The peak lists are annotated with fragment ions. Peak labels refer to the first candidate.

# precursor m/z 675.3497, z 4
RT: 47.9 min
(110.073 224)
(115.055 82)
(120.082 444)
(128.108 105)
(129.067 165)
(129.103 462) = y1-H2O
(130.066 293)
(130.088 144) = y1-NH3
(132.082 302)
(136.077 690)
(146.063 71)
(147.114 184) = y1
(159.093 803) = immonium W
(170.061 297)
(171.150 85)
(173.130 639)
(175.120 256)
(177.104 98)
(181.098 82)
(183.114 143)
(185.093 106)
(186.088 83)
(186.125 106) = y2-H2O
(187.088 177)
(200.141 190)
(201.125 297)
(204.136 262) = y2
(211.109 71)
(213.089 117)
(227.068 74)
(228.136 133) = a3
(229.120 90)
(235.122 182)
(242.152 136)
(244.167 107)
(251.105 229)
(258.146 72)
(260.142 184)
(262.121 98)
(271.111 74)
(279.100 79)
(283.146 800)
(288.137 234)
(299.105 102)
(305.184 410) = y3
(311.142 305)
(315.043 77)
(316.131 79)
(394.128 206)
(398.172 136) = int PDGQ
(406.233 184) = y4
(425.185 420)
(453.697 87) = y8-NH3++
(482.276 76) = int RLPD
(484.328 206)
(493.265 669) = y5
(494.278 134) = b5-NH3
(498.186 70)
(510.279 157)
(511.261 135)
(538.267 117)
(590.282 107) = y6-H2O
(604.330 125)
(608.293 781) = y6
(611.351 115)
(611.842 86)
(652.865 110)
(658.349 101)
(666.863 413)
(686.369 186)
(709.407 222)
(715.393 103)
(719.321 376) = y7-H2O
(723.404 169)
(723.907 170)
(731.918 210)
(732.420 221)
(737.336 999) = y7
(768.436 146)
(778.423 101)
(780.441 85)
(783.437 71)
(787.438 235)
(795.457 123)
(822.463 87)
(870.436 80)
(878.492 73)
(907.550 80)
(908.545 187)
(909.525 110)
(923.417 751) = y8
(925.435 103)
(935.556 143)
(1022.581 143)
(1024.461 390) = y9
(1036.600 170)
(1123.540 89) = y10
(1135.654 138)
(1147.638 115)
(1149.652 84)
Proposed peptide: APSRVRRLPDGQLQVTWEDSTTGK selected as M+1
How sure: unlikely, 35%
Not ruled out: APSRVRRLPDGQ[+0.9840]LQVTWEDSTTGK - unlikely, 30%; APSRVRRLPDGQLQ[+0.9840]VTWEDSTTGK - unlikely, 25%
Protein match: Thioredoxin reductase 2, mitochondrial (TXNRD2, Q9NNW7); Location: 280-303; Species: Homo sapiens; Precursor neutral mass: 2697.370 Da (M+1 peak)

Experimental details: organism=Homo sapiens. Peptides were fragmented with HCD.